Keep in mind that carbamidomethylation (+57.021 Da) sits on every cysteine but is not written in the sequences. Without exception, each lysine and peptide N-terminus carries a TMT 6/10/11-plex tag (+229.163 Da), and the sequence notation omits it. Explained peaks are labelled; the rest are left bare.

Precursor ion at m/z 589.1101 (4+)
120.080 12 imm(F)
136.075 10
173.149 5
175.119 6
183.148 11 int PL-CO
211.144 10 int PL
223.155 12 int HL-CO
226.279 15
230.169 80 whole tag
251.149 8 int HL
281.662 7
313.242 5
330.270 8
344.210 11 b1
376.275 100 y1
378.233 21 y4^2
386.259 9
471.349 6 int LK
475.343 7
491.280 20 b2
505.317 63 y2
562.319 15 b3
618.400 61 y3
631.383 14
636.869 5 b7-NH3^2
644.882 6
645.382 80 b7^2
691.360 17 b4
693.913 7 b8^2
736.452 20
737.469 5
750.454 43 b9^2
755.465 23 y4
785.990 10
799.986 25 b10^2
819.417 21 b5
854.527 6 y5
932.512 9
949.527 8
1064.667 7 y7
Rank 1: NFAEQLKPLVHLEK
Conf.: 99%
Competing matches: none in contention
Mods: only the fixed ones; Molecular formula: C101[13C]12H184N23[15N]3O27; Calculated monoisotopic mass: 2352.4138 Da; Explained intensity: 82%; Cleavages seen: 12 of 13; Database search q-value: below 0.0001; From protein: Mediator of RNA polymerase II transcription subunit 18 (MED18, Q9BUE0); Residues: 188-201; Species: Homo sapiens; Precursor neutral mass: 2352.411 Da; Order taken from the database: L6-K7

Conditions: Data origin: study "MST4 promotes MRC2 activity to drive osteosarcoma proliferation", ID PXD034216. Species sampled: Homo sapiens. Experimental condition: strain: SaOS-2; material: osteosarcoma cells; tmt mix: MST4 overexpression and empty vector control, three replicates each. The sample was digested using trypsin. Instrument used: Orbitrap Fusion. Fragmentation used: HCD.